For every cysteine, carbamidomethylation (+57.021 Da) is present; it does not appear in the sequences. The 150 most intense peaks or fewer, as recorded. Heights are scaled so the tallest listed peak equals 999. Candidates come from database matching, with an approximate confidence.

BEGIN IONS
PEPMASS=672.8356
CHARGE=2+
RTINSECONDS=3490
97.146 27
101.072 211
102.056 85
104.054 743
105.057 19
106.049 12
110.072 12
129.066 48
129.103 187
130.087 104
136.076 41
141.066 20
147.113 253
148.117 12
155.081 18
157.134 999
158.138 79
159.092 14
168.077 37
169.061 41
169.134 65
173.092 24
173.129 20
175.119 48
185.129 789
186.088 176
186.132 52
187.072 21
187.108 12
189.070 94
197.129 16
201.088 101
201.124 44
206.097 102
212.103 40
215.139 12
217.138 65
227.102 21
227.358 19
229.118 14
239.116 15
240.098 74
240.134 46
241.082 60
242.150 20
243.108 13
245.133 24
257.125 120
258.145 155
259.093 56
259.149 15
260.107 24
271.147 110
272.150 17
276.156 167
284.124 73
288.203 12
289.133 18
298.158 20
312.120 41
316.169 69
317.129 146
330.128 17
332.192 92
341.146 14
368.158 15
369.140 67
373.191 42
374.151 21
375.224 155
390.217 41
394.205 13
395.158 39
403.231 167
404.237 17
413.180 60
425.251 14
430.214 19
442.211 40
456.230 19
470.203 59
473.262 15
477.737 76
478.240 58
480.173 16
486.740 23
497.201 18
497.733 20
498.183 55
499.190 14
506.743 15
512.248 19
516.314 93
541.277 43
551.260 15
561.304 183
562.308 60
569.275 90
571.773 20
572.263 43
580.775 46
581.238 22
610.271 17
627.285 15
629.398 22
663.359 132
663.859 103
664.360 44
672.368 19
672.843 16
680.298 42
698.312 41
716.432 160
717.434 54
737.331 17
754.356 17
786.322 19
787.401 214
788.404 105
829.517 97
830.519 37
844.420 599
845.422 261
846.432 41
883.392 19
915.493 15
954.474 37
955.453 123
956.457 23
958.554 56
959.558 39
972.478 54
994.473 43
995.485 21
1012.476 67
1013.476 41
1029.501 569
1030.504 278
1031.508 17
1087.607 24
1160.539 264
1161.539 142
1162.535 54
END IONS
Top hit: ALMGQGPEWVEK (0.99)
Modifications: none; Formula: C60H93N15O18S; Mass error: +1.7 ppm; Bonds covered: 9 of 11; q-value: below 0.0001; Organism: Paracoccus denitrificans; Neutral mass: 1343.657 Da; Stretches of unproven order: A1-L2, P7-E8
Matched peaks: 101.072: imm(Q) | 102.056: imm(E) | 104.054: imm(M) | 105.057: imm(M) M+1 | 129.103: y1-H2O | 130.087: y1-NH3 | 147.113: y1 | 148.117: y1 M+1 | 155.081: internal GP | 157.134: a2 | 158.138: a2 M+1 | 159.092: imm(W) | 185.129: b2 | 186.132: b2 M+1 | 189.070: internal MG | 201.124: internal VE-CO | 217.138: internal LM-CO | 227.102: internal PE | 229.118: internal VE | 243.108: internal GQG | 245.133: internal LM | 258.145: y2-H2O | 259.149: y2-H2O M+1 | 276.156: y2 | 284.124: internal GPE | 298.158: b3-H2O | 316.169: b3 | 317.129: internal MGQ | 373.191: b4 | 374.151: internal MGQG | 375.224: y3 | 394.205: y6 2+ | 413.180: internal PEW | 430.214: internal LMGQ | 470.203: internal GPEW | 477.737: y8-H2O 2+ | 478.240: y8-H2O 2+ M+1 | 486.740: y8 2+ | 506.743: y9-NH3 2+ | 512.248: internal PEWV | 561.304: y4 | 562.308: y4 M+1 | 571.773: y10-H2O 2+ | 572.263: y10-NH3 2+ | 580.775: y10 2+ | 787.401: y6 | 788.404: y6 M+1 | 844.420: y7 | 845.422: y7 M+1 | 846.432: y7 M+2 | 954.474: y8-H2O | 955.453: y8-NH3 | 956.457: y8-NH3 M+1 | 972.478: y8 | 1012.476: y9-NH3 | 1013.476: y9-NH3 M+1 | 1029.501: y9 | 1030.504: y9 M+1 | 1031.508: y9 M+2 | 1160.539: y10 | 1161.539: y10 M+1 | 1162.535: y10 M+2
Likely interfering peptide: QGAEELSLIAGQK (2+), giving 186.088: b2 | 257.125: b3 | 332.192: y3 | 403.231: y4 | 516.314: y5 | 629.398: y6 | 716.432: y7 | 829.517: y8 | 958.554: y9 | 1087.607: y10

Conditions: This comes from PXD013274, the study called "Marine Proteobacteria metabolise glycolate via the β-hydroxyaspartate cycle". The sample was obtained from Paracoccus denitrificans PD1222. The sample: strain: PD1222; material: cells; time: mid-exponential phase; extract: SDS lysate, tryptic peptides (SP3). Proteins were digested with trypsin. Spectra were acquired on Q Exactive.